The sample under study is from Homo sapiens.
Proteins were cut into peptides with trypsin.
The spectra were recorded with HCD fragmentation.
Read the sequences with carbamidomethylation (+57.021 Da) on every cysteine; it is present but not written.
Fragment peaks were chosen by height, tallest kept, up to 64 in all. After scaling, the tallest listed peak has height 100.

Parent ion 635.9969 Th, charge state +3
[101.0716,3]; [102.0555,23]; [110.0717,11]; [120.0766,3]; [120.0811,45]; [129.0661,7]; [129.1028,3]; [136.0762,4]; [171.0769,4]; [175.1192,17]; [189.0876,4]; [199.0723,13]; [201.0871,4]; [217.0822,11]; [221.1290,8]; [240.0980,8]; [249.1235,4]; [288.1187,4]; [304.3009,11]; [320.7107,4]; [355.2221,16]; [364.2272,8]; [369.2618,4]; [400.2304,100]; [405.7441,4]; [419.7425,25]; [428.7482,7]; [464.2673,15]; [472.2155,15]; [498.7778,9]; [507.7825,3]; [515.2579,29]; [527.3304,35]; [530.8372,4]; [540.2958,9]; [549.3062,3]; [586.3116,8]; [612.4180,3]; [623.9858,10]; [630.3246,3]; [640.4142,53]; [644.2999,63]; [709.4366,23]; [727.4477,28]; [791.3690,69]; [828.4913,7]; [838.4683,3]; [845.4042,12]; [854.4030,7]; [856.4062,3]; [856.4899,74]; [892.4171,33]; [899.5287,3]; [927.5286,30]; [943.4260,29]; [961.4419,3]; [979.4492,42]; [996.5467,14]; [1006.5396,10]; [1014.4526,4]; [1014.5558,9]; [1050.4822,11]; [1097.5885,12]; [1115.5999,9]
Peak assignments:
* 101.07 = Imm-Q
* 102.06 = Imm-E
* 120.08 = Imm-F
* 171.08 = internal-ST-H2O
* 175.12 = y1
* 189.09 = internal-ST
* 199.07 = internal-SE-H2O
* 201.09 = internal-EA
* 217.08 = internal-SE
* 221.13 = internal-TF-CO
* 249.12 = internal-TF
* 288.12 = internal-SEA
* 320.71 = b6 2+
* 355.22 = b7-H2O 2+
* 364.23 = b7 2+
* 369.26 = b3
* 400.23 = y3
* 419.74 = b8-H2O 2+
* 428.75 = b8 2+
* 464.27 = b9 2+
* 498.78 = b10-H2O 2+
* 507.78 = b10 2+
* 515.26 = y4
* 527.33 = b5
* 549.31 = b11-H2O 2+
* 612.42 = a6
* 630.32 = parent-NH3 3+
* 640.41 = b6
* 644.30 = y5
* 709.44 = b7-H2O
* 727.45 = b7
* 791.37 = y6
* 828.49 = a8
* 856.49 = b8
* 892.42 = y7
* 899.53 = a9
* 927.53 = b9
* 961.44 = y8-H2O
* 979.45 = y8
* 996.55 = b10-H2O
* 1014.56 = b10
* 1050.48 = y9
* 1097.59 = b11-H2O
* 1115.60 = b11
Proposed peptides:
* RLVSALSEASTFEDPQR 0.99
Molecular formula: C81H132N24O29
Precursor error: +5.1 ppm
Bonds covered: 12 of 16
Source protein: Sterile alpha motif domain-containing protein 11 (SAMD11, Q96NU1)
Protein's organism: Homo sapiens
Measured neutral mass: 1904.969 Da
Residues the ladder does not order: R1-V3, S4-A5, P15-Q16